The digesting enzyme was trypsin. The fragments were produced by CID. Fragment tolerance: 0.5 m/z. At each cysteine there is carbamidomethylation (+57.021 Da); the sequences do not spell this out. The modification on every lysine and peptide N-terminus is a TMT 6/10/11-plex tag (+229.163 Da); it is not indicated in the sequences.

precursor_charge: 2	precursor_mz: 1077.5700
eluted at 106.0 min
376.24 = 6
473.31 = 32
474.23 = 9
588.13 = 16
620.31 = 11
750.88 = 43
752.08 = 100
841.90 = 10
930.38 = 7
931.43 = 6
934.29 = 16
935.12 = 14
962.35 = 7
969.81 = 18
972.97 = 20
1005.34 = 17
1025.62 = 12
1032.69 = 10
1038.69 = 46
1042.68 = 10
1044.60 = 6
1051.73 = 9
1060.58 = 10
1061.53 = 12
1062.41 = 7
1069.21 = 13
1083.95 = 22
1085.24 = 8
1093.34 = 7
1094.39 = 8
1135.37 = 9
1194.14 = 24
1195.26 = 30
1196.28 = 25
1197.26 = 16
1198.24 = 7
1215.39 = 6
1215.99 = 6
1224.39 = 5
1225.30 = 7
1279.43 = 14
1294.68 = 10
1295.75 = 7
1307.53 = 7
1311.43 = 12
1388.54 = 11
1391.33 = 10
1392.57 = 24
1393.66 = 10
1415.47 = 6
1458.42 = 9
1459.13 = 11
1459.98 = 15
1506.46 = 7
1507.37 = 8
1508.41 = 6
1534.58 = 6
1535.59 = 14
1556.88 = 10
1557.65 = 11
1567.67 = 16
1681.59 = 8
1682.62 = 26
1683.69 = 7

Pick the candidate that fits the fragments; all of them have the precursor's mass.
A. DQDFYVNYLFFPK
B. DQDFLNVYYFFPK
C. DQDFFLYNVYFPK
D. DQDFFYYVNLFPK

B, i.e. DQDFLNVYYFFPK.

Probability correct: 99%
Peak annotations: 376.24 = y1; 620.31 = y3; 930.38 = y5; 588.13 = b3; 962.35 = b6; 1061.53 = b7; 1224.39 = b8; 1534.58 = b10; 1044.60 = b7-NH3; 473.31 = y2 or b2; 1681.59 = b11 or y11; 1062.41 = b7 isotope